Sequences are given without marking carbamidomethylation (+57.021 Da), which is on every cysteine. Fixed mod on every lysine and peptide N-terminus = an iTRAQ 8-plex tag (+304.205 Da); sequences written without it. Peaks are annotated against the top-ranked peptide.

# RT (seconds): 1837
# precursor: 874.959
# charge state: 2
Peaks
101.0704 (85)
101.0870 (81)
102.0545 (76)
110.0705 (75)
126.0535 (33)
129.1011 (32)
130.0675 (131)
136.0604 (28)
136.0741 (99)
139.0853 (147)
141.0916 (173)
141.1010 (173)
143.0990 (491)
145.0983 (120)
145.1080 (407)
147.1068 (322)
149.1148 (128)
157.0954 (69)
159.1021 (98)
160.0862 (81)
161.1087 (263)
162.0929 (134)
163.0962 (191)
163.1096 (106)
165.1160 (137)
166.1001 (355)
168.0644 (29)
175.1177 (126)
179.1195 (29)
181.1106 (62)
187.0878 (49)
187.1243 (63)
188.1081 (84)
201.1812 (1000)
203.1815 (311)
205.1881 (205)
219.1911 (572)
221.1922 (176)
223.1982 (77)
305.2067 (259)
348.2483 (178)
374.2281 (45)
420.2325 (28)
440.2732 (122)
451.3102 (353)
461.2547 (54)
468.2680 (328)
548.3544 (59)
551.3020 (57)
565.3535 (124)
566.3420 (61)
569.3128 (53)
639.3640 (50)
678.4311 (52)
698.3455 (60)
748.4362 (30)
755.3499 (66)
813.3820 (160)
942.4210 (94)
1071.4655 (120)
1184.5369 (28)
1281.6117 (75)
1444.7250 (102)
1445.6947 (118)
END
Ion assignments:
451.3102 y1
565.3535 y2
678.4311 y3
1281.6117 y8
468.2680 b1
569.3128 b2
698.3455 b3
813.3820 b4
942.4210 b5
1071.4655 b6
1184.5369 b7
551.3020 b2-H2O
440.2732 a1
102.0545 imm(E)
136.0741 imm(Y)
305.2067 intact tag
Peptide candidates:
1) YTEDEELNK 99%
Modifications: only the fixed ones; Elemental formula: C62[13C]14H121N17[15N]2O27; Intensity explained: 22%; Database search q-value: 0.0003; Protein: Heat shock protein 83 (Hsp83, P02828); Species: Drosophila melanogaster; Stretches of unproven order: none

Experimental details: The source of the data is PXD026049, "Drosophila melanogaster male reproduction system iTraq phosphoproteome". Sample from Drosophila melanogaster. Sample conditions: material: male reproductive system (testis, accessory gland, ejaculatory duct, ejaculatory bulb); extract: TiO2 phosphopeptide enrichment; mixed conditions: Wolbachia wMel-infected and uninfected males, 3 replicates each. The proteins underwent trypsin digestion. Fragmentation by HCD; spectra measured on Q Exactive HF.